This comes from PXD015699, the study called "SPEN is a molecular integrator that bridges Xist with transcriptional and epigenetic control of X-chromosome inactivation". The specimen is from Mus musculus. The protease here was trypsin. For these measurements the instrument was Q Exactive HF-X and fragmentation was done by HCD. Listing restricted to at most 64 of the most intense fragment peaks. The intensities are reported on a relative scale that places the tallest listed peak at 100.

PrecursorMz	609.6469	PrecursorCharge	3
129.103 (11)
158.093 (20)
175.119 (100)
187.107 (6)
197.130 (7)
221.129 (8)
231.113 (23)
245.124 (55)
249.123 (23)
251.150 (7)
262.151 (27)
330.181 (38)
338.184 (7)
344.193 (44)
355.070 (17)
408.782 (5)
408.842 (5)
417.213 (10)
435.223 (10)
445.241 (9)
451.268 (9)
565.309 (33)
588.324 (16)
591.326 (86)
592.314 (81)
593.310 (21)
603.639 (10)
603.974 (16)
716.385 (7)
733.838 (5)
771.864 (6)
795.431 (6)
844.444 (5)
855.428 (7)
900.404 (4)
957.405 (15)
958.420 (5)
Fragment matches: 175.12 [y1+ +R]; 338.18 [y2+ +Y]; 451.27 [y3+ +L]; 588.32 [y4+ +H]; 716.39 [y5+ +Q]; 844.44 [y6+ +Q]; 855.43 [b7+]; 158.09 [y1-NH3+]; 603.64 [parent-H2O+++]; 603.97 [parent-NH3+++]
Match: QIEREAQQQQHLYR [0.99]
Modifications: none | Error: +0.3 ppm | Share of listed intensity explained: 26% | Backbone bonds with an ion: 7 of 13 | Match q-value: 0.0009 | Observed mass: 1825.919 Da | Order taken from the database: Q1-Q7